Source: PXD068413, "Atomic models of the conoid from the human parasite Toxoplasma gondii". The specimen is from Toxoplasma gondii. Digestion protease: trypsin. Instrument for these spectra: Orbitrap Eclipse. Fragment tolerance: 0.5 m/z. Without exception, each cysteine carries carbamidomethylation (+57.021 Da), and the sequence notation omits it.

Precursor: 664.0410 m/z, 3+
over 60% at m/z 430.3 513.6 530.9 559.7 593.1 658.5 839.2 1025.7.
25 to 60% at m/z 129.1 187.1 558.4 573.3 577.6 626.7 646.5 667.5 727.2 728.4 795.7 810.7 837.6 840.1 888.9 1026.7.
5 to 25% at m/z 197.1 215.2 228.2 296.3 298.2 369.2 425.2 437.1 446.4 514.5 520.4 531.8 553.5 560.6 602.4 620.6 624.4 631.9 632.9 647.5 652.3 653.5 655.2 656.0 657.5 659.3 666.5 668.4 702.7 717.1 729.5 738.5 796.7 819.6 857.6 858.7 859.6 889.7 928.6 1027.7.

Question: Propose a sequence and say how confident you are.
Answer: LTVSHEAVKPAEAVKPASR [99%]

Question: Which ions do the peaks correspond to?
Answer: 187.1 is a2, 197.1 is b2-H2O, 215.2 is b2, 296.3 is b3-H2O, 430.3 is y4, 513.6 is y10^2+, 520.4 is b5-H2O, 530.9 is y15^3+, 558.4 is y5, 559.7 is y16^3+, 577.6 is y11^2+, 593.1 is y17^3+, 626.7 is y18^3+ or y12^2+, 631.9 is b12^2+, 657.5 is y6, 667.5 is b13^2+ or b6, 717.1 is b14^2+, 727.2 is y14^2+, 738.5 is b7, 795.7 is y15^2+, 819.6 is b8-H2O, 837.6 is b8, 839.2 is y16^2+, 857.6 is y8, 928.6 is y9, 1025.7 is y10, 1026.7 is y10 M+1

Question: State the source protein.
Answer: ER membrane protein complex subunit 7 beta-sandwich domain-containing protein (TGME49_243390, S8F3U7), residues 169 to 187.

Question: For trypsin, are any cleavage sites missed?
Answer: Count: 0.

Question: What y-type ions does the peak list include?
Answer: y4, y5, y6, y8, y9, y10, y11, y14, y15, y16 and y17.